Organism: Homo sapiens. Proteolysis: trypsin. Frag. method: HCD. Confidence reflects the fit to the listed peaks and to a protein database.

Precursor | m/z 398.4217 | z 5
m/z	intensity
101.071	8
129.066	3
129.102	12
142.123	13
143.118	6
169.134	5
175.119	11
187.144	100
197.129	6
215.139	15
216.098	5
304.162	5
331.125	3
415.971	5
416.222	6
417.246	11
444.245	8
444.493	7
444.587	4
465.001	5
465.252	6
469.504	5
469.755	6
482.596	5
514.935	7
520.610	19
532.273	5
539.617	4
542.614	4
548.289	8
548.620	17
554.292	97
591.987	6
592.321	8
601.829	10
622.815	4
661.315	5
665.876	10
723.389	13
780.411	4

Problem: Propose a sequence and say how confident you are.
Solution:
1. ITITNDKGRLSKEDIER (confidence 99%)

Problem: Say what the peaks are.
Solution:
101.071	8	?
129.066	3	?
129.102	12	?
142.123	13	?
143.118	6	?
169.134	5	?
175.119	11	y1+
187.144	100	a2+
197.129	6	b2-H2O+
215.139	15	b2+
216.098	5	internal TN
304.162	5	y2+
331.125	3	internal TND
415.971	5	?
416.222	6	?
417.246	11	y3+
444.245	8	?
444.493	7	?
444.587	4	?
465.001	5	?
465.252	6	?
469.504	5	?
469.755	6	?
482.596	5	y12+++
514.935	7	?
520.610	19	y13+++
532.273	5	y4+
539.617	4	?
542.614	4	?
548.289	8	?
548.620	17	?
554.292	97	y14+++
591.987	6	y15+++
592.321	8	y15+++ iso1
601.829	10	y10++
622.815	4	?
661.315	5	y5+
665.876	10	y11++
723.389	13	y12++
780.411	4	y13++